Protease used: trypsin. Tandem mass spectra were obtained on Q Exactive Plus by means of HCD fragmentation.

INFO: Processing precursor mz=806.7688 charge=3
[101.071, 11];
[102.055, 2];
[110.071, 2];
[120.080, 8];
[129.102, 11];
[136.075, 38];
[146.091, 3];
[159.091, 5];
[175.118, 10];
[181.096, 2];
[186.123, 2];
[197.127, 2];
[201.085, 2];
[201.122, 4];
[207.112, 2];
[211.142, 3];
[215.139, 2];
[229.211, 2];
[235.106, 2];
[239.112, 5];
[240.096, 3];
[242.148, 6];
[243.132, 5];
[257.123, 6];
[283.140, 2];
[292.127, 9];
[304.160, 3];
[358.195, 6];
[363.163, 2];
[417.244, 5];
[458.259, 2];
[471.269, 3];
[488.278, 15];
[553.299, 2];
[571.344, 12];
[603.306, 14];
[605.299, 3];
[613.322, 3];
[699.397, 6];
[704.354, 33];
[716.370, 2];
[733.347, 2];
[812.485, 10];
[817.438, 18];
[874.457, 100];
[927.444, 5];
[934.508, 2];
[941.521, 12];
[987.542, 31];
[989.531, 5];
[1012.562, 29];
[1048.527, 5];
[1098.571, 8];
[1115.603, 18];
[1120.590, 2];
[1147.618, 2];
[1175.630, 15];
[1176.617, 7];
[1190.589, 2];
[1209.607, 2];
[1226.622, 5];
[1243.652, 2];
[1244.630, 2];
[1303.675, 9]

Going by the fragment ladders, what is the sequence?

The precursor's neutral mass is 2417.285 Da, given m/z 806.7688 and charge 3+.

The y ladder begins at 19.018 (water plus a proton) and is read from the C-terminus:
y1 175.118: +156.100 = R
y2 304.160: +129.042 = E
y3 417.244: +113.084 = L/I
y4 488.278: +71.034 = A
y5 603.306: +115.028 = D
y6 704.354: +101.048 = T
y7 817.438: +113.084 = L/I
y8 874.457: +57.019 = G
y9 987.542: +113.085 = L/I
y10 1115.603: +128.061 = Q
y11 1243.652: +128.049 = Q
Spacing between the final y ion and MH+: 1174.64 = a gap that this step does not resolve

b ladder, starting at 1.007 for a proton, read from the N-terminus:
b? 458.259: +457.252 = a gap that this step does not resolve
b? 571.344: +113.085 = L/I
b? 699.397: +128.053 = Q
b? 812.485: +113.088 = L/I
b? 941.521: +129.036 = E
b? 1012.562: +71.041 = A
b? 1175.630: +163.068 = Y
b? 1303.675: +128.045 = Q

Reading, N- to C-terminus: [457.252 Da]LQLEAYQQLGLTDALER (unresolved stretches are given as masses). Each L may be isoleucine.

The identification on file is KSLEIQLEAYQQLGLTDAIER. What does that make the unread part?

KSLE weighs 457.254, for the gap of 457.252.
The peptide's calculated mass is 2417.280 Da.

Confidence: 0.99
Peak labels:
101.071: immonium Q
102.055: immonium E
136.075: immonium Y
175.118: y1
197.127: int. LT-H2O
201.085: int. EA
201.122: int. SL
207.112: int. AY-CO
215.139: int. LT
235.106: int. AY
242.148: int. IQ
243.132: int. LE
257.123: int. QQ
292.127: int. YQ
304.160: y2
363.163: int. AYQ
417.244: y3
458.259: b4
471.269: b8(2+)
488.278: y4
571.344: b5
603.306: y5
613.322: y11-H2O(2+)
699.397: b6
704.354: y6
716.370: b12(2+)
812.485: b7
817.438: y7
874.457: y8
941.521: b8
987.542: y9
1012.562: b9
1098.571: y10-NH3
1115.603: y10
1175.630: b10
1226.622: y11-NH3
1243.652: y11
1303.675: b11